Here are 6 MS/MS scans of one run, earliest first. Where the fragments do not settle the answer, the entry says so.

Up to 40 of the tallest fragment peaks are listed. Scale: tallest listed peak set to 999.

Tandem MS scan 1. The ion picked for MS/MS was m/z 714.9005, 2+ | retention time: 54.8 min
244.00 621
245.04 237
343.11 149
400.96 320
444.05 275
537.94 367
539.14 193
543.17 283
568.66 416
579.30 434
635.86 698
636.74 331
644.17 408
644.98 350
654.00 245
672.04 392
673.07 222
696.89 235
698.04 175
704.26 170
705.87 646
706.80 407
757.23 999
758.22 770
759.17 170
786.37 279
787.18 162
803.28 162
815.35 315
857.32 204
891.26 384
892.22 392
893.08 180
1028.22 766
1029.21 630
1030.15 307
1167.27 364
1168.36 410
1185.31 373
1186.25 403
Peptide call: ASLEN(deam)GVLTVTVPK
Conf.: 0.85
Alternatives: something else 0.15
Modified residues: deamidation on N5
Error: -0.5 ppm
Bonds covered: 9 of 13
Order taken from the database: A1-S2, N5-V7, P13-K14
Peak assignments:
244.00 621 y2 or a3
245.04 237 ?
343.11 149 y3
400.96 320 b4
444.05 275 y4
537.94 367 ?
539.14 193 ?
543.17 283 y5
568.66 416 ?
579.30 434 y11²⁺
635.86 698 y12²⁺
636.74 331 ?
644.17 408 y6
644.98 350 ?
654.00 245 b7-H2O
672.04 392 b7
673.07 222 b7 iso1
696.89 235 ?
698.04 175 ?
704.26 170 ?
705.87 646 precursor-H2O²⁺
706.80 407 ?
757.23 999 y7
758.22 770 ?
759.17 170 ?
786.37 279 ?
787.18 162 ?
803.28 162 ?
815.35 315 ?
857.32 204 ?
891.26 384 ?
892.22 392 ?
893.08 180 ?
1028.22 766 y10
1029.21 630 y10 iso1
1030.15 307 ?
1167.27 364 ?
1168.36 410 b12-NH3
1185.31 373 b12
1186.25 403 ?

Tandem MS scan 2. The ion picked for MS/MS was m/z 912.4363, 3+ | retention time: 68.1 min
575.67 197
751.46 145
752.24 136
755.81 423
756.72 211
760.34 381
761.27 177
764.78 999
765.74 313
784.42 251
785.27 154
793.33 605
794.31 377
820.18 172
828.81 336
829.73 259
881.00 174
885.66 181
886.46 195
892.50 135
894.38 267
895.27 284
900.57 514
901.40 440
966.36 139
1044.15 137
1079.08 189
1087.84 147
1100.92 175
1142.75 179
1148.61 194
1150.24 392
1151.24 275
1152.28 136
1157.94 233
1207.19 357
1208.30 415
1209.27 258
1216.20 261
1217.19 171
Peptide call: HTGPGILSMANAGPGTN(deam)GSQFFIC(cam)TAK
Conf.: 0.75
Alternatives: something else 0.25
Peak assignments:
575.67 197 b12²⁺
751.46 145 ?
752.24 136 ?
755.81 423 ?
756.72 211 ?
760.34 381 ?
761.27 177 ?
764.78 999 y14²⁺
765.74 313 ?
784.42 251 ?
785.27 154 ?
793.33 605 y15²⁺
794.31 377 ?
820.18 172 ?
828.81 336 y16²⁺
829.73 259 ?
881.00 174 ?
885.66 181 y17²⁺
886.46 195 ?
892.50 135 ?
894.38 267 ?
895.27 284 ?
900.57 514 ?
901.40 440 ?
966.36 139 ?
1044.15 137 ?
1079.08 189 b11
1087.84 147 ?
1100.92 175 ?
1142.75 179 ?
1148.61 194 ?
1150.24 392 b12
1151.24 275 b12 iso1
1152.28 136 ?
1157.94 233 ?
1207.19 357 b13
1208.30 415 ?
1209.27 258 ?
1216.20 261 ?
1217.19 171 ?

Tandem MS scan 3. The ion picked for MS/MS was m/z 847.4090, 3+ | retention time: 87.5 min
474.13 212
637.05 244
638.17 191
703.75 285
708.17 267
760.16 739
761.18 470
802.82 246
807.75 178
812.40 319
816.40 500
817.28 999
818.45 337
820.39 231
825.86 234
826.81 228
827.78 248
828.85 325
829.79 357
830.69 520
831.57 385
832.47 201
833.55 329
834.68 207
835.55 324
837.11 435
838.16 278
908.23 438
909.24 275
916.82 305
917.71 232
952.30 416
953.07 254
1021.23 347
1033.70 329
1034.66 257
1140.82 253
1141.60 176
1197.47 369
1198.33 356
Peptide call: MIHN(deam)GIEYGDM(ox)QLIAEAYDVLK
Conf.: 0.50
Alternatives: M(ox)IHN(deam)GIEYGDMQLIAEAYDVLK 0.35; something else 0.15
Peak assignments under the best match:
474.13 212 y4
637.05 244 y5
638.17 191 ?
703.75 285 b12²⁺
708.17 267 y6
760.16 739 b13²⁺
761.18 470 ?
802.82 246 ?
807.75 178 b14-H2O²⁺
812.40 319 ?
816.40 500 ?
817.28 999 b14²⁺
818.45 337 ?
820.39 231 ?
825.86 234 ?
826.81 228 ?
827.78 248 ?
828.85 325 ?
829.79 357 ?
830.69 520 ?
831.57 385 ?
832.47 201 ?
833.55 329 ?
834.68 207 ?
835.55 324 ?
837.11 435 y7
838.16 278 y7 iso1
908.23 438 y8
909.24 275 y8 iso1
916.82 305 b16²⁺
917.71 232 ?
952.30 416 b17²⁺
953.07 254 ?
1021.23 347 y9
1033.70 329 b18²⁺
1034.66 257 ?
1140.82 253 b20²⁺
1141.60 176 ?
1197.47 369 b21²⁺
1198.33 356 ?

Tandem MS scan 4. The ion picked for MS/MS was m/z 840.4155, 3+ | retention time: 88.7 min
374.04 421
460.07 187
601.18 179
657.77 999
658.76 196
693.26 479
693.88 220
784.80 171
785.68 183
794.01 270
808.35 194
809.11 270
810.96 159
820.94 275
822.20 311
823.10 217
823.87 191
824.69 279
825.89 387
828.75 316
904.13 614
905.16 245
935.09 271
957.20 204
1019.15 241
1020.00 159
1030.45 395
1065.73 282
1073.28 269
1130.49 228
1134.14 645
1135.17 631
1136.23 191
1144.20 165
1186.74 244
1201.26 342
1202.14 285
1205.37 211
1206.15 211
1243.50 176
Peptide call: PLYPGGSFDPLGLADDPEAFAELK
Conf.: 0.90
Modified residues: none
Error: -0.8 ppm
Bonds covered: 12 of 23
Order taken from the database: P1-Y3, P4-L11, P17-A19
Peak assignments:
374.04 421 b3
460.07 187 y4
601.18 179 b12²⁺
657.77 999 b13²⁺
658.76 196 ?
693.26 479 b14²⁺
693.88 220 ?
784.80 171 ?
785.68 183 ?
794.01 270 ?
808.35 194 b16²⁺
809.11 270 ?
810.96 159 ?
820.94 275 ?
822.20 311 ?
823.10 217 ?
823.87 191 ?
824.69 279 ?
825.89 387 ?
828.75 316 ?
904.13 614 y8
905.16 245 y8 iso1
935.09 271 ?
957.20 204 b19²⁺
1019.15 241 y9
1020.00 159 y9 iso1
1030.45 395 b20²⁺
1065.73 282 b21²⁺
1073.28 269 y21²⁺
1130.49 228 b22²⁺
1134.14 645 y10
1135.17 631 ?
1136.23 191 ?
1144.20 165 b11
1186.74 244 b23²⁺
1201.26 342 b12
1202.14 285 b12 iso1
1205.37 211 y11
1206.15 211 ?
1243.50 176 ?

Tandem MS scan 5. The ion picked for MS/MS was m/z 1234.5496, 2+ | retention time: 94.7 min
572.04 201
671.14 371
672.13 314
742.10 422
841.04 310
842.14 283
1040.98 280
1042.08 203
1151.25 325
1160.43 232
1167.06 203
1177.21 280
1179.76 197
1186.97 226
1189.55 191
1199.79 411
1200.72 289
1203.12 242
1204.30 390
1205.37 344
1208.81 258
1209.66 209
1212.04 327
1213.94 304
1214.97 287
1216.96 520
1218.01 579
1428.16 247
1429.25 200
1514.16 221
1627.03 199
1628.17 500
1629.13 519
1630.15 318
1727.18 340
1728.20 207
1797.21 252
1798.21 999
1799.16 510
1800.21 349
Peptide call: no reliable match

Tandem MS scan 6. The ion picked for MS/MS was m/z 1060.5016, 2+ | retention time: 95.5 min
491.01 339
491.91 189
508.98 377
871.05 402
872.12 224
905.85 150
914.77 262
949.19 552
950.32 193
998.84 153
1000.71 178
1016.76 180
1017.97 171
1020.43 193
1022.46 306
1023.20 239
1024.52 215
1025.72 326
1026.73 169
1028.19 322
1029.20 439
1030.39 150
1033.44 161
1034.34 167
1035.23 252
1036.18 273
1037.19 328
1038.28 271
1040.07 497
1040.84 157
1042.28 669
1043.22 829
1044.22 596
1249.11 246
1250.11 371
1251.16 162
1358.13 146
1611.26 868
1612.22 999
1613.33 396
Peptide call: no reliable match

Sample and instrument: The digestion used trypsin. Fragmentation was done with CID. The fragment scans are low resolution (about ±0.5 m/z).